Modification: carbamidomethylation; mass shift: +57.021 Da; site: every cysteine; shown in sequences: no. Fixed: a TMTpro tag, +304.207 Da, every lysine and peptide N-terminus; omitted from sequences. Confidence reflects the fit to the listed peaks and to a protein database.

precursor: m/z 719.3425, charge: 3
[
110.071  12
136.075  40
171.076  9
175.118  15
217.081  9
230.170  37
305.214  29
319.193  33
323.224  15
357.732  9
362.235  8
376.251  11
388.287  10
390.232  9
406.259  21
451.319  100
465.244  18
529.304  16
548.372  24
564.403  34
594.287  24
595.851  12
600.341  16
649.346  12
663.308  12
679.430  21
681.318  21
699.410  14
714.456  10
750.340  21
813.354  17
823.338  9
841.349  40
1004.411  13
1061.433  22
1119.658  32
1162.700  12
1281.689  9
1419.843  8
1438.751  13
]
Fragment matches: 136.075 (imm. Y) | 217.081 (ES internal) | 305.214 (tag ion) | 451.319 (y(1)) | 465.244 (b(1)) | 564.403 (y(2)) | 594.287 (b(2)) | 663.308 (b(3)-H2O) | 679.430 (y(3)) | 681.318 (b(3)) | 813.354 (a(4)) | 823.338 (b(4)-H2O) | 841.349 (b(4)) | 1004.411 (b(5)) | 1061.433 (b(6))
Candidate sequences:
1. CESCYGAESEDIK (99%)
Modifications: only the fixed ones
Elemental formula: C77[13C]14H144N18[15N]4O33S2
Calculated monoisotopic mass: 2155.0059 Da
Share of listed intensity explained: 51%
Backbone bonds with an ion: 9 of 12
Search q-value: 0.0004
Protein: Endoplasmic reticulum-Golgi intermediate compartment protein 3 (Ergic3, Q9CQE7)
Observed mass: 2155.006 Da
Order not fixed by the main ion series: A7-E10

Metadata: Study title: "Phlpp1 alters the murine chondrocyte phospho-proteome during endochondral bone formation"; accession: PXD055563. The sample was taken from Mus musculus. The sample: material: chondrocytes; extract: total protein (unenriched); fraction: 12. Protein digestion was performed with trypsin. What were the spectra measured on? Orbitrap Fusion Lumos.